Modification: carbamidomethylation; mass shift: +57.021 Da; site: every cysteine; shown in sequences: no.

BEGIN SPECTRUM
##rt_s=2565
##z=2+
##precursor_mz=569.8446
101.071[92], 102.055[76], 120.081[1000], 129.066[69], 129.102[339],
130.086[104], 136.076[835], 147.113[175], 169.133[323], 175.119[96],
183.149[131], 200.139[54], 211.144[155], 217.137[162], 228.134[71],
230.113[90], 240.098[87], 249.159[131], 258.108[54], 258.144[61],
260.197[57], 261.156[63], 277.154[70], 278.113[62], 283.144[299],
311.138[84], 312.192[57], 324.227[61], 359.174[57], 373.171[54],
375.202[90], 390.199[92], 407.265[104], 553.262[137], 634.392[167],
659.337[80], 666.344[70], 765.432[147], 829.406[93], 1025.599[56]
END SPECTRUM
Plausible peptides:
- LTPLKVPGGEK 75%
- something unlisted 25%
Neutral mass: 1137.675 Da
Peak assignments: 102.055 is imm(E); 129.102 is y1-H2O; 130.086 is y1-NH3; 147.113 is y1; 258.144 is y2-H2O; 312.192 is b3; 373.171 is y4-NH3; 390.199 is y4; 407.265 is b4-H2O; 1025.599 is y10

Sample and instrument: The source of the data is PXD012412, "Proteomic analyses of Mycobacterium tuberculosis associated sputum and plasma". The study's record names Mycobacterium tuberculosis and Homo sapiens. Recorded for this sample: material: blood plasma; extract: FASP tryptic digest. Protease used: trypsin. MS/MS on Q Exactive, fragmentation by HCD.